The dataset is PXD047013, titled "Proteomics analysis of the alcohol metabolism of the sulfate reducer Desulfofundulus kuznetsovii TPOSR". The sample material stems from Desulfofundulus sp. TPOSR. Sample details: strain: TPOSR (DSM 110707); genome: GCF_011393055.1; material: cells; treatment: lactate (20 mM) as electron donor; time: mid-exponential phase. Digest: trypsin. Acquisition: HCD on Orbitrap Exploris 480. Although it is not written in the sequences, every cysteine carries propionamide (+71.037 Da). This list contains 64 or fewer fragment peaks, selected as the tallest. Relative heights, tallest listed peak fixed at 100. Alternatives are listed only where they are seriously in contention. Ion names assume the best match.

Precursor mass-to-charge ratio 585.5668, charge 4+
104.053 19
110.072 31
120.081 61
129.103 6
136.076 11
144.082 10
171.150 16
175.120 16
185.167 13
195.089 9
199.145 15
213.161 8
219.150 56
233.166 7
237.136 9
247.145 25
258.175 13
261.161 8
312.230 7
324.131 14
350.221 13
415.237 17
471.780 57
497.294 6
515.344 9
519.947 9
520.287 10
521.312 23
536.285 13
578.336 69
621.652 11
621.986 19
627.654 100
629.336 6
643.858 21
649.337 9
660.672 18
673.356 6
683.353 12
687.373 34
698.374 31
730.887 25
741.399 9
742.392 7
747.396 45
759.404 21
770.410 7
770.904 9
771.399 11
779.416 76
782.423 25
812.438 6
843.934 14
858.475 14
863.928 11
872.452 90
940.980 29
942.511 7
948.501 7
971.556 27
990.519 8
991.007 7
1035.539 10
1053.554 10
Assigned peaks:
- 175.12: y1
- 515.34: y4
- 258.18: y4^2+
- 415.24: y7^2+
- 471.78: y8^2+
- 521.31: y9^2+
- 578.34: y10^2+
- 643.86: y11^2+
- 687.37: y12^2+
- 730.89: y13^2+
- 779.42: y14^2+
- 519.95: y14^3+
- 843.93: y15^2+
- 872.45: y16^2+
- 940.98: y17^2+
- 627.65: y17^3+
- 990.52: y18^2+
- 660.67: y18^3+
- 698.37: y19^3+
- 747.40: y20^3+
- 247.15: b2
- 782.42: b7
- 741.40: y6-17
- 812.44: y7-17
- 770.41: y14-18^2+
- 770.90: y14-17^2+
- 863.93: y16-17^2+
- 948.50: b9-18
- 1035.54: b10-18
- 219.15: a2
- 185.17: int(LV-28)
- 195.09: int(HG)
- 213.16: int(LV)
- 233.17: int(FL-28)
- 237.14: int(VH)
- 261.16: int(FL)
- 324.13: int(HGE)
- 350.22: int(LVH)
- 104.05: imm M
- 110.07: imm H
- 120.08: imm F
ID: VFLVHGEPSSMNVLAQDIARR [confident, 99%]
Theoretical neutral mass: 2338.2216 Da; Error: +7.0 ppm; Share of listed intensity explained: 80%; Bond coverage: 16 of 20; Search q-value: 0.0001; From protein: Metallo-beta-lactamase family protein (SAMN02745219_00658, A0A1M6CFG6); Location: 427-447; Order not shown by the fragments: A15-D17, I18-R20
Likely interfering peptide: VVLVDADIGLR, charge 2, m/z 585.35; its peaks: b2 199.15, b3 312.23, y7 759.40, y8 858.48, y9 971.56